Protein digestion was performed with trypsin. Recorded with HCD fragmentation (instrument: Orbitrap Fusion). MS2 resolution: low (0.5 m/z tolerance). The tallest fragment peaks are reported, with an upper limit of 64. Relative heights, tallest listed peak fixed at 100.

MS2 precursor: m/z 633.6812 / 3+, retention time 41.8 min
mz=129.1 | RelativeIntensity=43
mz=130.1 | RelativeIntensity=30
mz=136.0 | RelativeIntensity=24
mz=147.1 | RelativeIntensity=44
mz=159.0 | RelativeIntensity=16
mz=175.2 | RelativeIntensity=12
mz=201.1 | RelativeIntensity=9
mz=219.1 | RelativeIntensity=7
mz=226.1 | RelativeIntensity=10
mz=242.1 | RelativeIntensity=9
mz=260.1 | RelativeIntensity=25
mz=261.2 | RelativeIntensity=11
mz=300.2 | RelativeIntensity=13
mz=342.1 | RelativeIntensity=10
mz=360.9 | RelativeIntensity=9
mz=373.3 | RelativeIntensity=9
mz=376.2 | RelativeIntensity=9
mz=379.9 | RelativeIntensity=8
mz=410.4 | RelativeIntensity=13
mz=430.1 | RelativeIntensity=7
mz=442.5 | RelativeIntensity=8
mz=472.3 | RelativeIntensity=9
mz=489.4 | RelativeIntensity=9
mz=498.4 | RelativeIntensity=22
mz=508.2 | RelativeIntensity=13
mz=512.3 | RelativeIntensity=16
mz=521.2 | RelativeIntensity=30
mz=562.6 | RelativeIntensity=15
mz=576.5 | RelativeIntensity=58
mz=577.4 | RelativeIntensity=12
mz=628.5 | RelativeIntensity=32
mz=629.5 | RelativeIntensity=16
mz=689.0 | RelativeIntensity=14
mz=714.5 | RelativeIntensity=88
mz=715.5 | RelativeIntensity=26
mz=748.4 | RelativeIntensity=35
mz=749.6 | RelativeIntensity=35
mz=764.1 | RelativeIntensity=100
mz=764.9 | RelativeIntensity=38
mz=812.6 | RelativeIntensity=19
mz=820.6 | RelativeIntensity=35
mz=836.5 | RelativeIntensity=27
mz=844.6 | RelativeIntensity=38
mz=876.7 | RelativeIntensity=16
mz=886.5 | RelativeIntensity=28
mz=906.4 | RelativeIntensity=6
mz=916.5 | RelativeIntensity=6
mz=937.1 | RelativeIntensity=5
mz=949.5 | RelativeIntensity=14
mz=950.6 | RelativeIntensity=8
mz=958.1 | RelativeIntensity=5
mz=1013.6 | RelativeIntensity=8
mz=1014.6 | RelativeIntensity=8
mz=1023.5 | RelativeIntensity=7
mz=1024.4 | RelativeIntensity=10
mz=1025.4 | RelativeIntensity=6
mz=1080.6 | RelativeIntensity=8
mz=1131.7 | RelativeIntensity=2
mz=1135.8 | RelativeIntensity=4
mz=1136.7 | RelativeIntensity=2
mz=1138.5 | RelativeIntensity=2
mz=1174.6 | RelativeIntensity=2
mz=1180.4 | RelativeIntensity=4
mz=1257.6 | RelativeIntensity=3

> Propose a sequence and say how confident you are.
LDRQNMQHQLYVILK [99%]

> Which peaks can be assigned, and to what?
129.1 y1-H2O, 136.0 immonium Y, 147.1 y1, 201.1 a2, 242.1 y2-H2O, 260.1 y2, 342.1 b8³⁺, 373.3 y3, 379.9 b6²⁺, 472.3 y4, 512.3 b8²⁺, 576.5 b9²⁺, 714.5 b11²⁺, 748.4 y6, 764.1 b12²⁺, 820.6 b13²⁺, 876.7 y7 or b14²⁺, 886.5 b7, 1013.6 y8, 1023.5 b8

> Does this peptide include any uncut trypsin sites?
Count: 1. Location: after R3.

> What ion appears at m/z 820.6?
The identity of the m/z 820.6 peak is b13²⁺: the first 13 residues (LDRQNMQHQLYVI), charge 2+.